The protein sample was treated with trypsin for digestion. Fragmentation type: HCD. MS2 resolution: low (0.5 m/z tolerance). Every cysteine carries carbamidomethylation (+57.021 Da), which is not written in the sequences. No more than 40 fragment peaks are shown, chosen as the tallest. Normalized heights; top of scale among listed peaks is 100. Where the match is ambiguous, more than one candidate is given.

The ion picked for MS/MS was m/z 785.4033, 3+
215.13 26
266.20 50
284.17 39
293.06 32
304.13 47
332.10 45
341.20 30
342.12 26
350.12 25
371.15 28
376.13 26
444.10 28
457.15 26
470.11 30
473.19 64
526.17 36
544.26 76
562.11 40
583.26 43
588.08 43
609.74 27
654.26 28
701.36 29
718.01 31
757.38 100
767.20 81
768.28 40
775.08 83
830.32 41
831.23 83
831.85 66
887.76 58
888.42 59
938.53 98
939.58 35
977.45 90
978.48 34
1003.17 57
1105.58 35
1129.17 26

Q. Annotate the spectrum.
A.
m/z 473.19: y4
m/z 701.36: y6
m/z 830.32: y7
m/z 977.45: y8
m/z 1105.58: y9
m/z 609.74: y10^2
m/z 718.01: y12^2
m/z 775.08: y13^2
m/z 831.23: y14^2
m/z 888.42: y15^2
m/z 938.53: y16^2
m/z 1003.17: y17^2
m/z 350.12: b3
m/z 341.20: y3-H2O
m/z 562.11: b5-H2O
m/z 978.48: y8 M+1

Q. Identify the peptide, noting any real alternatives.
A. EGYETLLNTDLKFELDNLAR (confident)

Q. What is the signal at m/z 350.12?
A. m/z 350.12: b3, the first 3 residues (EGY), charge 1+.